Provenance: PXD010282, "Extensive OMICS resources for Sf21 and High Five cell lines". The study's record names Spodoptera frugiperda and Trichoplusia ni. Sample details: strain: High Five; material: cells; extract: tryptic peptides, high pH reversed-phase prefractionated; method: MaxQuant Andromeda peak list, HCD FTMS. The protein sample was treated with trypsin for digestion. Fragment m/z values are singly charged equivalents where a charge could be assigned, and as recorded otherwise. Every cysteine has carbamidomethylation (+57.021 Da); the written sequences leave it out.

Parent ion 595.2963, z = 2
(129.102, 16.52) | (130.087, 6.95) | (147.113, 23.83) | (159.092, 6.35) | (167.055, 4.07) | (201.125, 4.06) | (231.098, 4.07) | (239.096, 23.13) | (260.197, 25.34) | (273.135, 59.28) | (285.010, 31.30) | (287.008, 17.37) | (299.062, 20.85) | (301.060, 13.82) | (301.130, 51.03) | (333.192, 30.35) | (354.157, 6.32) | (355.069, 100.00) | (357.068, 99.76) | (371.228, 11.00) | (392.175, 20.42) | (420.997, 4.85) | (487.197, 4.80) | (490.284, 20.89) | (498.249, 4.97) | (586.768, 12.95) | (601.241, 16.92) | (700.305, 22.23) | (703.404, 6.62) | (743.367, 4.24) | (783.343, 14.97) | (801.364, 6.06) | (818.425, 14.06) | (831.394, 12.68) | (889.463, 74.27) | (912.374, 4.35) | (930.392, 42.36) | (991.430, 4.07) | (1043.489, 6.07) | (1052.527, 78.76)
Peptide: HYAN[Deamidated]NVTELK - good
PTMs: deamidation on N4
Bonds covered: 9 of 9
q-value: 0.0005
Protein: Probable rRNA-processing protein EBP2 homolog (LOC113495264, A0A7E5VN60)
Protein positions: 42-51
Species: Trichoplusia ni
Order taken from the database: none
Peak labels: y1 (147.113) | y2 (260.197) | y4 (490.284) | y6 (703.404) | y7 (818.425) | y8 (889.463) | y9 (1052.527) | b2 (301.130) | b4 (487.197) | b5 (601.241) | b6 (700.305) | b7 (801.364) | b8 (930.392) | b9 (1043.489) | y1-H2O (129.102) | y1-NH3 (130.087) | y3-H2O (371.228) | b3-H2O (354.157) | b7-H2O (783.343) | b7-H2O++ (392.175) | b8-H2O (912.374) | a2 (273.135) | VT internal (201.125) | TE internal (231.098)